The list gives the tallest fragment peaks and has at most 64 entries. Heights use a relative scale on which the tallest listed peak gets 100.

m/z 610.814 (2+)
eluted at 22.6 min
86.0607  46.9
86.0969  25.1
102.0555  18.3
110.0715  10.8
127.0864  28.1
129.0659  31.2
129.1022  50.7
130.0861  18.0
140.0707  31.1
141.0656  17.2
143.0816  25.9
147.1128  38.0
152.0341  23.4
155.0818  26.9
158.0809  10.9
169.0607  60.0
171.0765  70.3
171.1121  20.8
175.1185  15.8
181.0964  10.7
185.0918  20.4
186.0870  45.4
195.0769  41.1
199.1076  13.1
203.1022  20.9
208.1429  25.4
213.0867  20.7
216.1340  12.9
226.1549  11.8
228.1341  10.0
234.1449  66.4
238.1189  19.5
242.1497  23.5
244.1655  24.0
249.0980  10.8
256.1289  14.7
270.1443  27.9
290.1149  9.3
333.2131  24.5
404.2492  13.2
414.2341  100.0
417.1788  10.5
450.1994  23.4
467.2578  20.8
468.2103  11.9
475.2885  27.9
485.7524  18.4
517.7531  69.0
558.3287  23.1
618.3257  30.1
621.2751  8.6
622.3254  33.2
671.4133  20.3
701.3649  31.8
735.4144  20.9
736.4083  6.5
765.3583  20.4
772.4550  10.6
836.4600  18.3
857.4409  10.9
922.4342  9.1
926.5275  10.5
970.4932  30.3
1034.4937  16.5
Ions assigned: 234.1449 y2 | 129.1022 y1-H2O | 147.1128 y1 | 622.3254 y6 | 475.2885 y5 | 86.0969 imm L/I | 333.2131 y3 | 242.1497 int. AAV | 558.3287 y6-CH4SO | 203.1022 a2 | 735.4144 y7 | 467.2578 y9 2+ | 213.0867 b2-H2O | 671.4133 y7-CH4SO | 238.1189 int. TGP-H2O | 836.4600 y8 | 102.0555 a1 | 130.0861 y1-NH3 | 256.1289 int. TGP | 404.2492 y4 | 216.1340 y2-H2O | 468.2103 b5-H2O | 772.4550 y8-CH4SO | 926.5275 y10-CH4SO | 290.1149 int. M[Oxidation]AA
Top hit: ETGPTLM[Oxidation]AAVSK
ID confidence: firm, 99%
Alternatives: nothing close
Modifications: oxidation on M7
Elemental formula: C51H89N13O19S
Intensity explained: 35%
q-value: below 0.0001
Organism: Felis catus
Order not shown by the fragments: E1-G3

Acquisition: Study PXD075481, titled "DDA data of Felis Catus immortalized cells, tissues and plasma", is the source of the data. Taxon: Felis catus. Proteolysis was carried out with trypsin. Run on Q Exactive HF, fragmented with HCD.